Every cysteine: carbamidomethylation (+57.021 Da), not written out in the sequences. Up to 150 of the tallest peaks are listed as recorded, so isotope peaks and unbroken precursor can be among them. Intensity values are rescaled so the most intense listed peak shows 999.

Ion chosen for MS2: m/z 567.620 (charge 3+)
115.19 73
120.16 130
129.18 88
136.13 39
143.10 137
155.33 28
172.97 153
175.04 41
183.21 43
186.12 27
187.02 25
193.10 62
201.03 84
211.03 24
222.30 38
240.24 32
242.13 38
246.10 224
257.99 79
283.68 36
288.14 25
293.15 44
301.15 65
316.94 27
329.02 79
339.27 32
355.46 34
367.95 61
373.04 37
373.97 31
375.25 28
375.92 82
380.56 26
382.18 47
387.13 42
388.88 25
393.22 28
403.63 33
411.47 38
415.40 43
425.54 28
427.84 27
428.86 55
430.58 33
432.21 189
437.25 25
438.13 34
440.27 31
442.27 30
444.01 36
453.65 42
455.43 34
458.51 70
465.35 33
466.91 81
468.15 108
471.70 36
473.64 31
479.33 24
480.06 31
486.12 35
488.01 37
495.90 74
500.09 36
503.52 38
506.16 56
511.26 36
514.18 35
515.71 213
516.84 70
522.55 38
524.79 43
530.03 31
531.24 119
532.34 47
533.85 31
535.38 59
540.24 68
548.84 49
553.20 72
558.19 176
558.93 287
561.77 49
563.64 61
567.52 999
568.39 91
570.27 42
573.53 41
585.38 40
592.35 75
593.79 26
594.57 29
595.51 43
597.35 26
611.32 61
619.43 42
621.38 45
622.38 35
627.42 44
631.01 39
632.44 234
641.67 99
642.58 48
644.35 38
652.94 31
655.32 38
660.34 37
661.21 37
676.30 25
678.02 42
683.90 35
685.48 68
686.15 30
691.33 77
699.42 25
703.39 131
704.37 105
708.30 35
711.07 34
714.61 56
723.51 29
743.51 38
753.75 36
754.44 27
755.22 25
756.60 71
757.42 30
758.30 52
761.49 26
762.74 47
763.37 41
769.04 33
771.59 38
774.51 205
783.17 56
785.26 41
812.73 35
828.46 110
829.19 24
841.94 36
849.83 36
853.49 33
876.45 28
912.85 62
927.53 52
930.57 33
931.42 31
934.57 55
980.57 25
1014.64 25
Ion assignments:
y1 +R 175.04
y2 +A 246.10
y4 +AD 432.21
y5 +V 531.24
y6 +T 632.44
y7 +A 703.39
y8 +A 774.51
y9++ +V 437.25
y10 +G 930.57
b2 +AA 143.10
b4 +DA 329.02
b5 +L 442.27
b9 828.46
b10 +V 927.53
b12++ +AA 535.38
y5 isotope 532.34
Proposed peptides: {"AADALEAEGVAATVADAR": 0.99}
Chemical formula: C70H117N21O28
Matched intensity: 19%
Backbone bonds with an ion: 12 of 17
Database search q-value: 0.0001
Measured neutral mass: 1699.838 Da

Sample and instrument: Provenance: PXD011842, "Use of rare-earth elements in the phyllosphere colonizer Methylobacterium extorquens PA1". Sample origin: Methylorubrum extorquens PA1. Recorded for this sample: strain: PA1; material: bacterial cells; setting: in planta (Arabidopsis thaliana phyllosphere). The protein sample was treated with trypsin for digestion. The spectra come from Orbitrap Fusion, and fragmentation was by HCD. Expect fragment mass errors of up to 0.5 m/z.